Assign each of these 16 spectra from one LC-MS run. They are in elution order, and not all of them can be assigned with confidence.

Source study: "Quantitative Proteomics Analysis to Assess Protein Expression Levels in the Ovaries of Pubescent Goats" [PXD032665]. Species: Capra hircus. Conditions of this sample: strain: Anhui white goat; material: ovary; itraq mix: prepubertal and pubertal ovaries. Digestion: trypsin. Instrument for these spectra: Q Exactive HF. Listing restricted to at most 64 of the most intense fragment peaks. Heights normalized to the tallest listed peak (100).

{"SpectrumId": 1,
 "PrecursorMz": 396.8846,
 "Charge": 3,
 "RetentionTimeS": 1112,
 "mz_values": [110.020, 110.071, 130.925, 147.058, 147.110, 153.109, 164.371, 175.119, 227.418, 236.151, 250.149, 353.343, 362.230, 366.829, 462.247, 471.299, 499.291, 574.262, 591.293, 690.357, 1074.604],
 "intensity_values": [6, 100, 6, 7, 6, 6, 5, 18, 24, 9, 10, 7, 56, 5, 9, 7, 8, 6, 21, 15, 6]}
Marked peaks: imm. H at 110.071, y1 at 175.119, b2 2+ at 250.149, b1 at 362.230, y3 at 462.247, a2 at 471.299, b2 at 499.291, y4-NH3 at 574.262, y4 at 591.293, y5 at 690.357
Proposed peptide: (itraq8)-GHVEC(pam)LR, probability 0.75

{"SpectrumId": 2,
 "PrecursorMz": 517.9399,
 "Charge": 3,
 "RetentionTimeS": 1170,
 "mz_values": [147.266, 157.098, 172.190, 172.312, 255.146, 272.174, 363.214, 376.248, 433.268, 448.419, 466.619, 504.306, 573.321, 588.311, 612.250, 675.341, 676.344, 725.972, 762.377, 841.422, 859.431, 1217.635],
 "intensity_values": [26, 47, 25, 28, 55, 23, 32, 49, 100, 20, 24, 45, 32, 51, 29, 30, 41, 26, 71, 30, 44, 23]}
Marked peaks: y2-NH3 at 255.146, y2 at 272.174, b1 at 376.248, b2 at 433.268, b3 at 504.306, b4-H2O at 573.321, y6 at 588.311, y7 at 675.341, y7 M+1 at 676.344, y8 at 762.377, y9-H2O at 841.422, y9 at 859.431
Proposed peptide: (itraq8)-AGASTPSSGTASPR selected as M+1, probability 0.99
Modifications: an iTRAQ 8-plex tag on the N-terminus

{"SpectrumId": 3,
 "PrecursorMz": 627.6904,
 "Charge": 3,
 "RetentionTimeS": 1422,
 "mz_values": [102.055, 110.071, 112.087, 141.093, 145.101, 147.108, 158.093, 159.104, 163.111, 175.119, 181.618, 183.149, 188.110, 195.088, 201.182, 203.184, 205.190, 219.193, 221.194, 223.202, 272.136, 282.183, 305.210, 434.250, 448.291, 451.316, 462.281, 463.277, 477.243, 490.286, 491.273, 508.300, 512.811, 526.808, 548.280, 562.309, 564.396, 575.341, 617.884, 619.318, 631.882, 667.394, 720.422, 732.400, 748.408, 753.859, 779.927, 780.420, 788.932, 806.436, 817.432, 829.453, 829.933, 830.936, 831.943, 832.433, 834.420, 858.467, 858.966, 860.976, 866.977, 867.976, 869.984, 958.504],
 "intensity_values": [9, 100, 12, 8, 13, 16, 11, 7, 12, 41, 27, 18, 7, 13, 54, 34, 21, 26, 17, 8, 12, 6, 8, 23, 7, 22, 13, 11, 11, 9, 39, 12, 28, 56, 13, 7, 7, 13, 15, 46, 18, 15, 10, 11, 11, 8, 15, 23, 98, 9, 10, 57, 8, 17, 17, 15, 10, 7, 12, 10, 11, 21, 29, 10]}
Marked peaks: imm. E at 102.055, imm. R-NH3 at 112.087, y1-NH3 at 158.093, y1 at 175.119, y2-NH3 at 272.136, int(PIA) at 282.183, a1 at 463.277, y4 at 477.243, b1 at 491.273, b3 2+ at 526.808, y5 at 548.280, b4 2+ at 575.341, y6 at 619.318, b5 2+ at 631.882, b6 2+ at 667.394, y7 at 732.400, y8 at 829.453, y9 at 958.504
Proposed peptide: (itraq8)-E(cam)K(itraq8)EPIAASTNR, probability 0.60; else (itraq8)-EK(itraq8)E(cam)PIAASTNR, probability 0.15
Same sequence; the site is what is uncertain.

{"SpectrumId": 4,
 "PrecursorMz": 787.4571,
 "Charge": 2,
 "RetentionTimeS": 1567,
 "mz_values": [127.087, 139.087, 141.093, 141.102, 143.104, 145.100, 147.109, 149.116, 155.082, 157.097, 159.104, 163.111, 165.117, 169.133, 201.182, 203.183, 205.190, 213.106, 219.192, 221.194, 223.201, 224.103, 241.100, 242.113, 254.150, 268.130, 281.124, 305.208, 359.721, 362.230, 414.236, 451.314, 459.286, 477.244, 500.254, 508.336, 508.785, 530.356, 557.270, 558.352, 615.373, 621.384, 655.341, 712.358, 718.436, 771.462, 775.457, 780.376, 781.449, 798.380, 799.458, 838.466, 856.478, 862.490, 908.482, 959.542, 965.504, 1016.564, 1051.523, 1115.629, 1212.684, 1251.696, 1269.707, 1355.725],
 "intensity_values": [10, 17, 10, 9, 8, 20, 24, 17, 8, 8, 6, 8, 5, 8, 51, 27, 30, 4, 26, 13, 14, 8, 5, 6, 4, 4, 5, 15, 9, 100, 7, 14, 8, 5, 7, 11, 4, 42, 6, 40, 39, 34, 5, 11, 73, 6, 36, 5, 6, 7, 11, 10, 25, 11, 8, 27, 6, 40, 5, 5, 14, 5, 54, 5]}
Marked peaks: int(GP-CO) at 127.087, int(GP) at 155.082, int(VG) at 157.097, int(GPS-H2O) at 224.103, int(GPS) at 242.113, int(PVG) at 254.150, int(GPP(ox)) at 268.130, intact tag at 305.208, b1 at 362.230, y1 at 451.314, b2 at 459.286, y2 at 508.336, y8 2+ at 508.785, a3 at 530.356, b3 at 558.352, b4 at 615.373, y3 at 621.384, y4 at 718.436, a6 at 771.462, y5 at 775.457, b6-H2O at 781.449, b6 at 799.458, b7-H2O at 838.466, b7 at 856.478, y6 at 862.490, y7 at 959.542, y8 at 1016.564, y9 at 1115.629, y10 at 1212.684
Proposed peptide: (itraq8)-GPVGPSGPP(ox)GK(itraq8), probability 0.75

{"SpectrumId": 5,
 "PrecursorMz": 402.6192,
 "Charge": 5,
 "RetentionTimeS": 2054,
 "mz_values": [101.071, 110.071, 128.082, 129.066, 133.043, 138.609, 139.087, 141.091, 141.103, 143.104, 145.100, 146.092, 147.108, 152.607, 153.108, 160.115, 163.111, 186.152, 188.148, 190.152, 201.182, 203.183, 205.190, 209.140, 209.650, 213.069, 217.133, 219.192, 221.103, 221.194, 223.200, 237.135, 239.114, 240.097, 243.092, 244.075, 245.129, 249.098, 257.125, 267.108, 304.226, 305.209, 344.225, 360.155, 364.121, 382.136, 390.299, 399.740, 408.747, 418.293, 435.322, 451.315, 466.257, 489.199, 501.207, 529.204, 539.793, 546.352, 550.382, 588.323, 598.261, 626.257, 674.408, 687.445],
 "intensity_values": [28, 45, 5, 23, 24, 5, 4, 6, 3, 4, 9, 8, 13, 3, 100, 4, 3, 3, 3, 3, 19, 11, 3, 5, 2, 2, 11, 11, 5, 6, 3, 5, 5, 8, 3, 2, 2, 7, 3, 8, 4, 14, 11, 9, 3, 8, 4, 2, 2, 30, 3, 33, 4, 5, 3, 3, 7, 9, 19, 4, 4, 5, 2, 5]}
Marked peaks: imm. Q at 101.071, imm. H at 110.071, imm. C(cam) at 133.043, intact tag at 305.209, y3 2+ at 344.225, int(PFD) at 360.155, int(DEH-H2O) at 364.121, int(DEH) at 382.136, a1 at 390.299, y4-H2O 2+ at 399.740, y4 2+ at 408.747, b1 at 418.293, y1 at 451.315, y5 2+ at 466.257, int(PFDE) at 489.199, int(FDEH) at 529.204, y6 2+ at 539.793, b2 at 546.352, y2 at 550.382, y7 2+ at 588.323, int(PFDEH) at 626.257, b3 at 674.408, y3 at 687.445
Proposed peptide: (itraq8)-LQQC(cam)PFDEHVK(itraq8), probability 0.99
Modifications: an iTRAQ 8-plex tag on the N-terminus, carbamidomethylation on C4 and an iTRAQ 8-plex tag on K11 | Precursor mass error: -3.2 ppm | Peptide ends: one end was not made by the enzyme

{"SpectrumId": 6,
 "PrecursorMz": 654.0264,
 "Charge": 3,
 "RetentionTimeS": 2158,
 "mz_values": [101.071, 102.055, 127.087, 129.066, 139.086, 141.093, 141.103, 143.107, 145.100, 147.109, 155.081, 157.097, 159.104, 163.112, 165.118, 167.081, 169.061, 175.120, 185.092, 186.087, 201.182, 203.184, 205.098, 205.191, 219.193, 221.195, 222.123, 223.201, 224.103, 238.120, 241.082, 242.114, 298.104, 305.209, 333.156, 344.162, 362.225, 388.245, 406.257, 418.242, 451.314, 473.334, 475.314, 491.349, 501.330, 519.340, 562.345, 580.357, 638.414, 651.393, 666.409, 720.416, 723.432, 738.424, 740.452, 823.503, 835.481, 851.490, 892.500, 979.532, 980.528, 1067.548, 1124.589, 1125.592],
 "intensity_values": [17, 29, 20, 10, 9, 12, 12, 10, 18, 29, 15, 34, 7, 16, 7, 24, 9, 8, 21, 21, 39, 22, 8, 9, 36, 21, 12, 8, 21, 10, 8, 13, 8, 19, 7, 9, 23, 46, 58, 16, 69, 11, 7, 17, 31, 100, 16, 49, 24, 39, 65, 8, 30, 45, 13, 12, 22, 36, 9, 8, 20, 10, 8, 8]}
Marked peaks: imm. Q at 101.071, imm. E at 102.055, int(GP-CO) at 127.087, int(GP) at 155.081, int(PS-CO) at 157.097, int(PS-H2O) at 167.081, int(PS) at 185.092, int(GQ) at 186.087, int(FG) at 205.098, int(SGP-H2O) at 224.103, int(SGP) at 242.114, intact tag at 305.209, int(FGQ) at 333.156, b1 at 406.257, y5 2+ at 418.242, y1 at 451.314, a2 at 491.349, b2-H2O at 501.330, b2 at 519.340, y2-H2O at 562.345, y2 at 580.357, a3 at 638.414, y3 at 651.393, b3 at 666.409, y4-H2O at 720.416, b4 at 723.432, y4 at 738.424, y5 at 835.481, b5 at 851.490, y6 at 892.500, y7 at 979.532, b6 at 980.528, b7 at 1067.548, b8 at 1124.589, b8 M+1 at 1125.592
Proposed peptide: (itraq8)-TLFGQESGPSAEK(itraq8) selected as M+1, probability 0.99
Modifications: an iTRAQ 8-plex tag on the N-terminus and an iTRAQ 8-plex tag on K13

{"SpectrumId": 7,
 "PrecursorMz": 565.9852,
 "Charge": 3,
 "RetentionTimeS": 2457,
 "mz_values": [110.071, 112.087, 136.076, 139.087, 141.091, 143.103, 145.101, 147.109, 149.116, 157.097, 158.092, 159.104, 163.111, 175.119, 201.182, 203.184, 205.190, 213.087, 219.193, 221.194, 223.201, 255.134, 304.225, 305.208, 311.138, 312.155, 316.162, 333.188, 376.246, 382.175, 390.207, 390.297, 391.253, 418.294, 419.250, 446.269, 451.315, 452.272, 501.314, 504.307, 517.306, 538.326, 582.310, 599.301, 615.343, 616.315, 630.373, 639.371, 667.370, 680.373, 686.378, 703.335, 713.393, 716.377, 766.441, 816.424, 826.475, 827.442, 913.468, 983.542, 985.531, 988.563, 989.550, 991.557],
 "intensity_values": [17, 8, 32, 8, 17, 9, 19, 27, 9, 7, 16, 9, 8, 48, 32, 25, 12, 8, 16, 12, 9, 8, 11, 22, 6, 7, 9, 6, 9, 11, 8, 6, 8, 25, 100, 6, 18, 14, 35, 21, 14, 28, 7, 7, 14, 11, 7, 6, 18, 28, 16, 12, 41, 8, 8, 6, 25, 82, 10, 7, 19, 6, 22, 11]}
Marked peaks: imm. R-NH3 at 112.087, imm. Y at 136.076, y1-NH3 at 158.092, y1 at 175.119, b1 at 376.246, y4 at 390.207, b2 at 504.307, y6 at 616.315, a3 at 639.371, b3 at 667.370, y7 at 703.335, b4 at 766.441, y8 at 816.424
Proposed peptide: (itraq8)-AQYVLISPEAGSR selected as M+1, probability 0.98
Modifications: an iTRAQ 8-plex tag on the N-terminus

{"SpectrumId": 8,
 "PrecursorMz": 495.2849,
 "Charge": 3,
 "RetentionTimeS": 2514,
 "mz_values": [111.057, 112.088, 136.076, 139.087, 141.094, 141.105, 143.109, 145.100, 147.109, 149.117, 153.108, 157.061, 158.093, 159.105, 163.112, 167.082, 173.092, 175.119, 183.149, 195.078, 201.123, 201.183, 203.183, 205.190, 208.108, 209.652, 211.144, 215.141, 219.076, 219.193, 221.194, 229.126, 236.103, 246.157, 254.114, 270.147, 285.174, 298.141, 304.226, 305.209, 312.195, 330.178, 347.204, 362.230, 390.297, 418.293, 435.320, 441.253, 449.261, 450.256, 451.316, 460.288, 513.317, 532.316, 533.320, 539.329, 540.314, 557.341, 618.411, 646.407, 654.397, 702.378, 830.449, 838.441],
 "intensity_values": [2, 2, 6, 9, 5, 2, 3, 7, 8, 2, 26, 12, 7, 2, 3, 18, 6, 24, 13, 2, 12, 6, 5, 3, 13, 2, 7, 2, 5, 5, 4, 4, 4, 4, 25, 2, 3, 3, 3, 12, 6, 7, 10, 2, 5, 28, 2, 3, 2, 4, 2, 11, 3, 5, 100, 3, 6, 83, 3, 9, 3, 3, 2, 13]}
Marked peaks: imm. R-NH3 at 112.088, y1-NH3 at 158.093, int(TA) at 173.092, y1 at 175.119, int(PI-CO) at 183.149, int(PI) at 211.144, int(IT) at 215.141, y2-NH3 at 229.126, y2 at 246.157, int(ID(-h2o)S) at 298.141, y3-NH3 at 330.178, y3 at 347.204, a1 at 390.297, b1 at 418.293, y4 at 460.288, b2 at 533.320, y5-H2O at 539.329, y5-NH3 at 540.314, y5 at 557.341, a3 at 618.411, b3 at 646.407, y6 at 654.397, b5 at 830.449, y8 at 838.441
Proposed peptide: (itraq8)-LDID(-h2o)SPPITAR, probability 0.45; else (itraq8)-LDIDS(-h2o)PPITAR, probability 0.45
Same sequence; the site is what is uncertain.

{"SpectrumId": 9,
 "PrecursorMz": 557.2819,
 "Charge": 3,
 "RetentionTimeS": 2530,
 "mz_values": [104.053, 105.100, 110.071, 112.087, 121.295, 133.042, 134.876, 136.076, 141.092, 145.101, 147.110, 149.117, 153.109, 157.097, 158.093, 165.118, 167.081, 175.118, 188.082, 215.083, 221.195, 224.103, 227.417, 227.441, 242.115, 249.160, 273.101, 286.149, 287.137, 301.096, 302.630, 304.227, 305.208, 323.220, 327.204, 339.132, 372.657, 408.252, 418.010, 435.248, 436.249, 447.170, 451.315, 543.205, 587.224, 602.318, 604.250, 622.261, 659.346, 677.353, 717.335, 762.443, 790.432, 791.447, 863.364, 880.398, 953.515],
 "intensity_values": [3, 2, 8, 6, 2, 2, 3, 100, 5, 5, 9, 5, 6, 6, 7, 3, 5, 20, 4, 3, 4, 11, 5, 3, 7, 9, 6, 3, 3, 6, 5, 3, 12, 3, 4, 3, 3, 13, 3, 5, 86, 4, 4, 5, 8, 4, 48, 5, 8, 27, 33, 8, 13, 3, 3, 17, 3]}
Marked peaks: imm. M at 104.053, imm. R-NH3 at 112.087, imm. C(cam) at 133.042, imm. Y at 136.076, y1-NH3 at 158.093, y1 at 175.118, int(PSG-H2O) at 224.103, int(PSG) at 242.115, y2-H2O at 286.149, y2-NH3 at 287.137, int(GT(-h2o)C(cam)) at 301.096, y5 2+ at 302.630, a1 at 408.252, b1 at 436.249, y3-NH3 at 447.170, y5-NH3 at 587.224, b3-H2O at 602.318, y5 at 604.250, b4-H2O at 659.346, b4 at 677.353, y6 at 717.335, a5 at 762.443, b5 at 790.432, y7-NH3 at 863.364, y7 at 880.398, b6 at 953.515
Proposed peptide: (itraq8)-MPSGLYLGT(-h2o)C(cam)ER, probability 0.85; else (itraq8)-MPSGLYLGTC(cam)E(-h2o)R, probability 0.05
Same sequence; the site is what is uncertain.
Modifications: an iTRAQ 8-plex tag on the N-terminus, dehydration on T9 and carbamidomethylation on C10 | Precursor mass error: -1.9 ppm

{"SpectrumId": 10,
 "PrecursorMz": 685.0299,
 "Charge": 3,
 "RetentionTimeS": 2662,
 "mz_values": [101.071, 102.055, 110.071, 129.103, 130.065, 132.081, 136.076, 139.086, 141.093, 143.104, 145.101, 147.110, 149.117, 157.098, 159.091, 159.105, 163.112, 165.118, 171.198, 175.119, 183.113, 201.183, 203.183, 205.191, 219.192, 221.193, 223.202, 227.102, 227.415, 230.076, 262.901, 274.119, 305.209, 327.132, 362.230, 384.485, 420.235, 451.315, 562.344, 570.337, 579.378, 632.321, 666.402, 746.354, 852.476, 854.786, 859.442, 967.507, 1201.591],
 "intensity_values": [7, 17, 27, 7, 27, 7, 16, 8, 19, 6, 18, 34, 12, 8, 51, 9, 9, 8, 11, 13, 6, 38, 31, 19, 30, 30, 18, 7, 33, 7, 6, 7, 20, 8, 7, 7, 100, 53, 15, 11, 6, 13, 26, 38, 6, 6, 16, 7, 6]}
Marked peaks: imm. Q at 101.071, imm. W at 159.091, intact tag at 305.209, b1 at 420.235, y1 at 451.315, y2-NH3 at 562.344, y2 at 579.378, b3 at 632.321, y3 at 666.402, b4 at 746.354, y4 at 852.476, b5 at 859.442, y5 at 967.507, b8 at 1201.591
Proposed peptide: (itraq8)-DPN(deam)NLLNDWSQK(itraq8), probability 0.85; else (itraq8)-DPNN(deam)LLNDWSQK(itraq8), probability 0.10
Same sequence; the site is what is uncertain.
Modifications: an iTRAQ 8-plex tag on the N-terminus, deamidation on N3 and an iTRAQ 8-plex tag on K12 | Precursor mass error: -2.9 ppm

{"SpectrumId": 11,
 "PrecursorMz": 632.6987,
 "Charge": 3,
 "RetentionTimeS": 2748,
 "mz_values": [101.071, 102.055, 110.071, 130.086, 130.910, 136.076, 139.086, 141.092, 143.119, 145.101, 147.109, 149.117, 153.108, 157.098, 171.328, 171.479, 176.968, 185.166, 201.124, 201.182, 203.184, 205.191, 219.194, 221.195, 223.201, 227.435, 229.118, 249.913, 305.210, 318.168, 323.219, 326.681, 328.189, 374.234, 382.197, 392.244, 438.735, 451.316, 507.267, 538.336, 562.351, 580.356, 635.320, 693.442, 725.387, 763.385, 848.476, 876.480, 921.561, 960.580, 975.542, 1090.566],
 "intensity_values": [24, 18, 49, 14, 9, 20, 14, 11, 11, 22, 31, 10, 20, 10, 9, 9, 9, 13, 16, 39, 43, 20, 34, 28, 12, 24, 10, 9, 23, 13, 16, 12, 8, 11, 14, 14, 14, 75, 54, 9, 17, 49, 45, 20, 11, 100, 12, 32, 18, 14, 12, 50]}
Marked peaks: imm. Q at 101.071, imm. E at 102.055, int(DI-CO) at 201.124, int(DI) at 229.118, intact tag at 305.210, b1 at 392.244, y1 at 451.316, b2 at 507.267, y2-H2O at 562.351, y2 at 580.356, b3 at 635.320, y3 at 693.442, b4 at 763.385, a5 at 848.476, b5 at 876.480, y5 at 921.561, b6 at 975.542, b7 at 1090.566
Proposed peptide: (itraq8)-SN(deam)QQLVDIIEK(itraq8), probability 0.99
Modifications: an iTRAQ 8-plex tag on the N-terminus, deamidation on N2 and an iTRAQ 8-plex tag on K11 | Precursor mass error: -4.3 ppm

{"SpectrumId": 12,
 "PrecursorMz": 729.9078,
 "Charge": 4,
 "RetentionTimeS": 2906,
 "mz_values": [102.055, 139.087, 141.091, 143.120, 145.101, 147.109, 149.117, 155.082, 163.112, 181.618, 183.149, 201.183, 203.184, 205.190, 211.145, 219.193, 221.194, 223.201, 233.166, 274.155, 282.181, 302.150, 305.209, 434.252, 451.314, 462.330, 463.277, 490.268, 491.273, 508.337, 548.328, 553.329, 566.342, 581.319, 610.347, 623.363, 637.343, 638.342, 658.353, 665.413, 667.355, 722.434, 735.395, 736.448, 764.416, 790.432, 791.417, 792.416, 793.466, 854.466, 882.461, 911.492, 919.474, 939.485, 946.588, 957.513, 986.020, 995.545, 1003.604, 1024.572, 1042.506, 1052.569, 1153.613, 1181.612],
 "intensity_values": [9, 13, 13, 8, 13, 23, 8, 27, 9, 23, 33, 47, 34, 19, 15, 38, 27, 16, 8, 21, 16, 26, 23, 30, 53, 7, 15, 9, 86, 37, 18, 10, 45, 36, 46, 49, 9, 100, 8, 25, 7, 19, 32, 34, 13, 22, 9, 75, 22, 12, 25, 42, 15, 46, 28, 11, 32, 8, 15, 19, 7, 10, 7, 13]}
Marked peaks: imm. E at 102.055, int(PG) at 155.082, int(PL-CO) at 183.149, int(PL) at 211.145, int(PLA) at 282.181, int(FPG) at 302.150, intact tag at 305.209, y1 at 451.314, a1 at 463.277, b1 at 491.273, y2-H2O at 548.328, y2 at 566.342, a2 at 610.347, b2 at 638.342, y3 at 665.413, b3 at 735.395, y4 at 736.448, int(NQK(itraq8)D) at 790.432, b4 at 792.416, a5 at 911.492, b5 at 939.485, y6 at 946.588, b11 2+ at 986.020, a6 at 1024.572, b6 at 1052.569, a7 at 1153.613, b7 at 1181.612
Proposed peptide: (itraq8)-E(cam)FPGFLENQK(itraq8)DPLAVDK(itraq8), probability 0.70

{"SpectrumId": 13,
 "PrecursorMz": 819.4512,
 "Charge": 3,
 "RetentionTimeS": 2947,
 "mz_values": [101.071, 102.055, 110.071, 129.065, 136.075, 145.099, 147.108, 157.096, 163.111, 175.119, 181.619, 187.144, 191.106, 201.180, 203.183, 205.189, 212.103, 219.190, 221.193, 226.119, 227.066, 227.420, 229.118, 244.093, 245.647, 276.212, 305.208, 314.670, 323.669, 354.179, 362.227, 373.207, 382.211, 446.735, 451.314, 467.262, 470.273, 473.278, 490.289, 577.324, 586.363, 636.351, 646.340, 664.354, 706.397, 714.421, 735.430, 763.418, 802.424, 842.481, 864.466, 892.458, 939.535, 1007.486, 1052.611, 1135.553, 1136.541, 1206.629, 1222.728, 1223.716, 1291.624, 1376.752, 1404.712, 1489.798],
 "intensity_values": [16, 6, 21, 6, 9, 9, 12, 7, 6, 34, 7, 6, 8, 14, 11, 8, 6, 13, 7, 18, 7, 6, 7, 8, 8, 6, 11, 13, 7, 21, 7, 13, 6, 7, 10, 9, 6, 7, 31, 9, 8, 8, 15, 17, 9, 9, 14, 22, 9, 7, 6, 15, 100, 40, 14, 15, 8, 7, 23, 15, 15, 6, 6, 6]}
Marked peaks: -
Proposed peptide: none found

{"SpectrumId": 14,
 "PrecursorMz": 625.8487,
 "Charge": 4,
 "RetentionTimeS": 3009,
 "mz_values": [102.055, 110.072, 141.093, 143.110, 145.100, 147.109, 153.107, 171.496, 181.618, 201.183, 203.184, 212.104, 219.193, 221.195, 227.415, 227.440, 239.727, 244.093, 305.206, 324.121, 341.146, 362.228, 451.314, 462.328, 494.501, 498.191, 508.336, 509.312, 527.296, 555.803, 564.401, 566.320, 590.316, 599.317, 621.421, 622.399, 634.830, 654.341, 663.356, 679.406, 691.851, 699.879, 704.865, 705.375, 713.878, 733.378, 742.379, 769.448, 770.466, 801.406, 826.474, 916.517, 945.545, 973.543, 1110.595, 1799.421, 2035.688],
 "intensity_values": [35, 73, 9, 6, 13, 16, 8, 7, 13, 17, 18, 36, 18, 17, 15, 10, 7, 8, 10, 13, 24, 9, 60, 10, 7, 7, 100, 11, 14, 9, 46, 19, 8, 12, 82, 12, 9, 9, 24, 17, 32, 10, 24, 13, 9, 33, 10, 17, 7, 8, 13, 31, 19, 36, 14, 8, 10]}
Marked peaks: -
Proposed peptide: no peptide assigned

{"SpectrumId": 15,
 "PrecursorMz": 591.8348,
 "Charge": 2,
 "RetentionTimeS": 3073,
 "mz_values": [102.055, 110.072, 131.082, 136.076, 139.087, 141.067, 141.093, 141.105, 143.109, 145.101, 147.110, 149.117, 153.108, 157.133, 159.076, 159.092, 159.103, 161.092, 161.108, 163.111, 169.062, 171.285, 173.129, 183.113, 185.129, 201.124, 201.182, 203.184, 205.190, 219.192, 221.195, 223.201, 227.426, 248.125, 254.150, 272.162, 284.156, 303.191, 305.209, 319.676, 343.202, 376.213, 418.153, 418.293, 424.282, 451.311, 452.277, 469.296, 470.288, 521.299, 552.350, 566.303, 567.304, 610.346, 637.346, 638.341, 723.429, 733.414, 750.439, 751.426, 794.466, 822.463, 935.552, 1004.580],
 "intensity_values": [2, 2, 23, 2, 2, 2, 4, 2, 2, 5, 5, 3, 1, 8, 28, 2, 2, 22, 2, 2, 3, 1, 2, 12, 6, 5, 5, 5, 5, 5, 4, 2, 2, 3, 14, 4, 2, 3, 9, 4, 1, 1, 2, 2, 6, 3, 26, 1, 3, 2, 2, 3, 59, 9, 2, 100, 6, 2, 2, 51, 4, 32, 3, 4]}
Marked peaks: int(SA-CO) at 131.082, int(SA-H2O) at 141.067, int(AI-CO) at 157.133, int(SA) at 159.076, y2 at 161.092, int(LS-CO) at 173.129, int(LS-H2O) at 183.113, int(AI) at 185.129, int(LS) at 201.124, y3 at 248.125, int(ALS-H2O) at 254.150, int(ALS) at 272.162, intact tag at 305.209, y4-H2O at 343.202, a1 at 424.282, b1 at 452.277, b2 at 567.304, a3 at 610.346, b3 at 638.341, a4 at 723.429, b4-H2O at 733.414, b4 at 751.426, a5 at 794.466, b5 at 822.463, b6 at 935.552, b7-H2O at 1004.580
Proposed peptide: (itraq8)-FN(deam)AIALSAA, probability 0.99
Modifications: an iTRAQ 8-plex tag on the N-terminus and deamidation on N2 | Precursor mass error: -4.1 ppm

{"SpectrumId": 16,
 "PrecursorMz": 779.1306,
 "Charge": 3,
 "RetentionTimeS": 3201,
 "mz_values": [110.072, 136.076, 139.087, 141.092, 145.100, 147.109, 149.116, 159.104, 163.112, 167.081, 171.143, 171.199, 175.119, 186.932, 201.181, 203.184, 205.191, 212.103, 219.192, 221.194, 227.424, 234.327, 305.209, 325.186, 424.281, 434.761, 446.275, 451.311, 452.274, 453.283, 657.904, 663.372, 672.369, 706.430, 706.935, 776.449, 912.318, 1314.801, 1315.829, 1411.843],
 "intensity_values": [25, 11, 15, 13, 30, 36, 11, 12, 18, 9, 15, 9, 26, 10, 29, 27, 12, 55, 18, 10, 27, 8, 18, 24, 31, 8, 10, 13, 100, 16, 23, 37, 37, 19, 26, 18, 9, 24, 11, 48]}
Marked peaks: y1 at 175.119, int(PN) at 212.103, intact tag at 305.209, int(PNL) at 325.186, a1 at 424.281, y4 at 446.275, b1 at 452.274, y9 2+ at 657.904, b3 at 663.372, y6 at 672.369, y10 2+ at 706.430, y10 2+ M+1 at 706.935, b4 at 776.449, y9 at 1314.801, y10 at 1411.843
Proposed peptide: (itraq8)-FPNLFPPLK(itraq8)PETVAR selected as M+1, probability 0.99
Modifications: an iTRAQ 8-plex tag on the N-terminus and an iTRAQ 8-plex tag on K9